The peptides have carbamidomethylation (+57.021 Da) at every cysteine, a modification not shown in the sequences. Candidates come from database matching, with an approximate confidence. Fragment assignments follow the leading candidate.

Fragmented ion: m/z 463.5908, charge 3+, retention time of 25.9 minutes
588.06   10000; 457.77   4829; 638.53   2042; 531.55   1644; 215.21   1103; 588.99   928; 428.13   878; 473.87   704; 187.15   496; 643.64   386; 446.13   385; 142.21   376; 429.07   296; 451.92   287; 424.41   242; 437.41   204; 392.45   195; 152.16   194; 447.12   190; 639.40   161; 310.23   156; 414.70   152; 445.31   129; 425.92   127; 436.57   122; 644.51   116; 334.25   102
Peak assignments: 187.15: a2; 215.21: b2; 424.41: y7^2; 457.77: parent-18^3; 473.87: y8^2; 531.55: y9^2; 588.06: y10^2; 638.53: y11^2
Top hit: LTLDVSSCKPLR
Posterior probability: 0.90
Modifications: only the fixed ones | Explained intensity: 80% | Bond coverage: 5 of 11 | Residues whose order the peaks leave open: S6-R12

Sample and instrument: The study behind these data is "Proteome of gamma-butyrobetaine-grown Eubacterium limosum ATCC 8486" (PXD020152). The origin of the sample is Eubacterium limosum. Sample conditions: strain: ATCC 8486; genome: CP019962.1; material: cells; treatment: gamma-butyrobetaine as growth substrate; dose: 50 mM; medium: defined anaerobic low salt medium. Protease: trypsin. Data acquired on Orbitrap Fusion. Fragments were measured at unit resolution, so match them within 0.5 m/z.